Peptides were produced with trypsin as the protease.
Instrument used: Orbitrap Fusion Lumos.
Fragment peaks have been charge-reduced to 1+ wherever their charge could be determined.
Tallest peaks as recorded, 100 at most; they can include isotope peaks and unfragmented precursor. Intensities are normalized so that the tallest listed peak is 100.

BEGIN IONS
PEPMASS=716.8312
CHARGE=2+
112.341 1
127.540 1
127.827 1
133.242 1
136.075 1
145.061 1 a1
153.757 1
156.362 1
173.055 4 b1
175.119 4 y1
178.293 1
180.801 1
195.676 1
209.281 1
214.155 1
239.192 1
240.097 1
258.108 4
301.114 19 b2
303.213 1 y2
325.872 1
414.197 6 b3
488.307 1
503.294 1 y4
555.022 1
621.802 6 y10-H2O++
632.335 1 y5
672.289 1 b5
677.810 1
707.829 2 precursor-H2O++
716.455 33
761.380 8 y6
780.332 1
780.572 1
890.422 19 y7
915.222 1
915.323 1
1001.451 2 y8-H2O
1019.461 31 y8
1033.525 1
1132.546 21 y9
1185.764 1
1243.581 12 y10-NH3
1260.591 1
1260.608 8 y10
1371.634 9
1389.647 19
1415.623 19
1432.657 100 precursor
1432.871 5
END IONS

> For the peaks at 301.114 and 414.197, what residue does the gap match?
A gap of 113.083 fits leucine or isoleucine (L/I), residue mass 113.084.

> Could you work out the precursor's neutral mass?
The expression (m/z − 1.00728) × 2 evaluates to 1431.648 Da.

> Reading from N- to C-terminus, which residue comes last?
Arginine, symbol R.

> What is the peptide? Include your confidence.
[Carbamyl]-EQLEEEEEAKR (90%)

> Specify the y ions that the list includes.
y1, y2, y4, y5, y6, y7, y8, y9 and y10.

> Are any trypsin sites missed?
Missed after K10; count 1.

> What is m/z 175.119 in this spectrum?
m/z 175.119 is identified as y1, representing the last residue (R), charge 1+.

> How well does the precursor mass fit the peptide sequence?
m/z (calc) = 716.8312; error = +0.1 ppm.